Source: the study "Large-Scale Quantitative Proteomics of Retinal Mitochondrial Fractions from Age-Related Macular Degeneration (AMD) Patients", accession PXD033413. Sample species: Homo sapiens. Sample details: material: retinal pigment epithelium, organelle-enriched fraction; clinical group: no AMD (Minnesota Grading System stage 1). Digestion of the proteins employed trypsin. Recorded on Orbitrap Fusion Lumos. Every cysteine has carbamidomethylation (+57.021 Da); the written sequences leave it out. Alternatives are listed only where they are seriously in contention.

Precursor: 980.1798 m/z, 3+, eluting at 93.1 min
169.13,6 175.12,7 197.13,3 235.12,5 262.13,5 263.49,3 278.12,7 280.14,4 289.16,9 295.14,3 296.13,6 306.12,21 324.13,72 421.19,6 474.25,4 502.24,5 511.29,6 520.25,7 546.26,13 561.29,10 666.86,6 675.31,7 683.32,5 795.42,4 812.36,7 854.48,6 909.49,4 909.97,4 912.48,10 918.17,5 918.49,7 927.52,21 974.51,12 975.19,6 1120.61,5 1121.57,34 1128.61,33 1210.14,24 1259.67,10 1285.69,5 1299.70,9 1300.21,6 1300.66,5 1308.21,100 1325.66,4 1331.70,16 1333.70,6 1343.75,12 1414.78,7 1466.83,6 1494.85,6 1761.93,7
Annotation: {"y23 2+": 1308.21, "b3": 324.13, "y10": 1121.57, "y20 2+": 1128.61, "y21 2+": 1210.14, "b3-H2O": 306.12, "y5": 546.26, "precursor-NH3 3+": 974.51, "y22 2+": 1259.67, "y10 2+": 561.29, "y23-NH3 2+": 1299.70, "y2": 289.16, "b5": 520.25, "y7": 812.36, "y1": 175.12, "y16": 1761.93, "y6": 675.31, "internal-PV-CO": 169.13, "b4": 421.19, "a3": 296.13, "internal-HP": 235.12, "b5-H2O": 502.24, "b6": 683.32, "b16 2+": 909.49, "b14-H2O 2+": 795.42, "internal-PV": 197.13}
Top candidate: EGHPVYPQLRPGYIPIPVLHEGAENR 90%
Mods: none
Calculated monoisotopic mass: 2937.5250 Da
Precursor error: -2.5 ppm
Intensity explained: 71%
Source protein: BAG family molecular chaperone regulator 3 (BAG3, O95817)
Location: 81-106
Neutral mass: 2937.518 Da